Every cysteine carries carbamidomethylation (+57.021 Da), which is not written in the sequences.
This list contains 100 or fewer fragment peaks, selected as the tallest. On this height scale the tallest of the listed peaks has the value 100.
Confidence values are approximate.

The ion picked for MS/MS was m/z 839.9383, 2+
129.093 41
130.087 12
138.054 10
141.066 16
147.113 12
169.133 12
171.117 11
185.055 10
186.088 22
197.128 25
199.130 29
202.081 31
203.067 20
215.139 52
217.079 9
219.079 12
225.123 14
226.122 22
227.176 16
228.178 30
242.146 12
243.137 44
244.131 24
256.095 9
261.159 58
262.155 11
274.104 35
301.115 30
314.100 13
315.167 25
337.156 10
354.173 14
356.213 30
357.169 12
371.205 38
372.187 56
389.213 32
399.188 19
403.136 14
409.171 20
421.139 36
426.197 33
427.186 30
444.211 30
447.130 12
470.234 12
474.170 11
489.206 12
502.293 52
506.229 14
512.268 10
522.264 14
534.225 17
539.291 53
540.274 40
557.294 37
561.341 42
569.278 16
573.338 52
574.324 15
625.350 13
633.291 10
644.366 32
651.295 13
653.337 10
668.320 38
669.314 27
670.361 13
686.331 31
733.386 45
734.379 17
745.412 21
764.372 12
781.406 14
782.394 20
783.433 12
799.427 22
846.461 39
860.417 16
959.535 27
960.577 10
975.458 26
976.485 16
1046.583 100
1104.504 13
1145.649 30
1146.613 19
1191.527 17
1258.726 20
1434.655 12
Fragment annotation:
b2-H2O 185.055
b2 203.067
b3-H2O 256.095
y2 262.155
b3 274.104
b4 421.139
a5 506.229
b5 534.225
y5 561.341
y11²⁺ 573.338
b6 633.291
y7 733.386
y8 846.461
y9 959.535
y10 1046.583
y11 1145.649
y12 1258.726
Top hit: SDAM[+15.9949]LVSLIGDSIVSR
Posterior probability: 99%
Modifications: oxidation on M4; Molecular formula: C70H123N19O26S; Theoretical neutral mass: 1677.8607 Da; Intensity explained: 24%; Taxon: Streptococcus pneumoniae; Neutral mass: 1677.862 Da; Order not shown by the fragments: S1-D2, G10-D11, S12-V14, S15-R16

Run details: The sample derives from Streptococcus pneumoniae TIGR4. The study checks for ribosomal protein bL27 and its N-terminal processing in purified 70S ribosomes of Streptococcus pneumoniae. Ribosomes from wild-type TIGR4 are compared with those from a TIGR4 mutant lacking the Prp protease, one run each. The sample: strain: TIGR4; material: purified 70S ribosome; genotype: wild type; extract: in-gel trypsin digest, three gel slices. Cleavage enzyme: trypsin. Acquired on Q Exactive HF.